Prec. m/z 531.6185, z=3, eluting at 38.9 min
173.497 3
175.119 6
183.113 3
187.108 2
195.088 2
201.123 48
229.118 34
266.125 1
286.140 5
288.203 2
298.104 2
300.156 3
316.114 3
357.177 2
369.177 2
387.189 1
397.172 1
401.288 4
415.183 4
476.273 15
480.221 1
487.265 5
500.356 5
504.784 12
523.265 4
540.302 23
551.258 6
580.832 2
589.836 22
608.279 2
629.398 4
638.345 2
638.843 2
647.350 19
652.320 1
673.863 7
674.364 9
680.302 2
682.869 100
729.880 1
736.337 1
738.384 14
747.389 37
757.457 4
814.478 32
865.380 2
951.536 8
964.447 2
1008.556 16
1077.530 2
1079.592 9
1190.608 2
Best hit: VEADVAGHGQEVLIR, probability 99%
Modifications: none; Molecular formula: C68H113N21O23; Calculated mass: 1591.8318 Da; Mass error: +1.2 ppm; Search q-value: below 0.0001; Measured neutral mass: 1591.834 Da
Annotation: y13^2 682.869; a2 201.123; y14^2 747.389; b2 229.118; y7 814.478; y10^2 540.302; y11^2 589.836; y12^2 647.350; y9 1008.556; y8^2 476.273; y14-H2O^2 738.384; y9^2 504.784; y10 1079.592; y13-H2O^2+i 674.364; y8 951.536; y13-H2O^2 673.863; y1 175.119; y4 500.356; internal ADV 286.140; y6 757.457; y3 401.288; y5 629.398; b4 415.183; b3 300.156; internal EAD 316.114; y2 288.203; y11-H2O^2 580.832; internal EAD-H2O 298.104; y12-NH3^2 638.843; y12-H2O^2 638.345; internal GH 195.088; internal QEV 357.177; b10 964.447; b4-H2O 397.172; internal AGH 266.125; a4 387.189

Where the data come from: The sample analysed here came from Sus scrofa. Recorded for this sample: material: vocal fold; treatment: native (not decellularized). Proteins were subjected to digestion with trypsin. The instrument in this experiment was Orbitrap Fusion.